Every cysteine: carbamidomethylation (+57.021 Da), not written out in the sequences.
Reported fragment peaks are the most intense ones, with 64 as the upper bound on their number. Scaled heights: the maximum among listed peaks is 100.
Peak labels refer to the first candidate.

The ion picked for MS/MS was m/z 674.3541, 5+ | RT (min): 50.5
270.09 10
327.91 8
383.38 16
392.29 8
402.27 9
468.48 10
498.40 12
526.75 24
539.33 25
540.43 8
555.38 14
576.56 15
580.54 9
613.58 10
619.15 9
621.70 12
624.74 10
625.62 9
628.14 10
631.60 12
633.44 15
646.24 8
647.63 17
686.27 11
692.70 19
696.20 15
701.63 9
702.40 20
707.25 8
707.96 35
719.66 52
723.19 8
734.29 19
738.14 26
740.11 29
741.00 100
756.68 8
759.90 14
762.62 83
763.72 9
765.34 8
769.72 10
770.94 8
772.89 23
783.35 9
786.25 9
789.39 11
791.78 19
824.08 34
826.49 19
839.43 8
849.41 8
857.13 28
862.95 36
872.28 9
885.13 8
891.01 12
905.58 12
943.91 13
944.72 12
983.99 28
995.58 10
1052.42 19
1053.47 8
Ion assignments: 402.27 y3 | 539.33 y4 | 327.91 y5^2 | 783.35 y6 | 392.29 y6^2 | 995.58 y8 | 498.40 y8^2 | 1052.42 y9 | 633.44 y11^2 | 723.19 b12^2 | 862.95 b23^3 | 765.34 y6-H2O | 270.09 y2-H2O or y4^2 | 824.08 y21^3 or b22^3 | 540.43 y4 isotope | 1053.47 y9 isotope
Suggested sequence: TNNLKKTVYLIRHGQAQHNVGPDEDHNIR
How sure: secure
Alternatives: none found
Mods: none | Theoretical neutral mass: 3366.7294 Da | Precursor error: +1.4 ppm | Share of listed intensity explained: 21% | Bond coverage: 8 of 28 | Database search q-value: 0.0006 | From protein: Probable phosphatase SPAC5H10.03 (SPAC5H10.03, Q09676) | Taxon: Schizosaccharomyces pombe | Observed mass: 3366.734 Da | Residues the ladder does not order: T1-R12, H13-H18, N19-V20, P22-D23, N27-R29

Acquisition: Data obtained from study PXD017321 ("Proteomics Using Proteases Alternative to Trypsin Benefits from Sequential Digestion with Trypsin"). The sample analysed here came from Schizosaccharomyces pombe OY26. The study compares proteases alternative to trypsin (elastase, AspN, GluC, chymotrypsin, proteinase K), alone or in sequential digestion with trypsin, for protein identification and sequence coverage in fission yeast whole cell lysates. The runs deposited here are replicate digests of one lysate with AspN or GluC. Proteins were cut into peptides with Asp-N. MS2 spectra: CID, acquired on LTQ Orbitrap Elite. Fragment masses are of low resolution, good to about 0.5 m/z.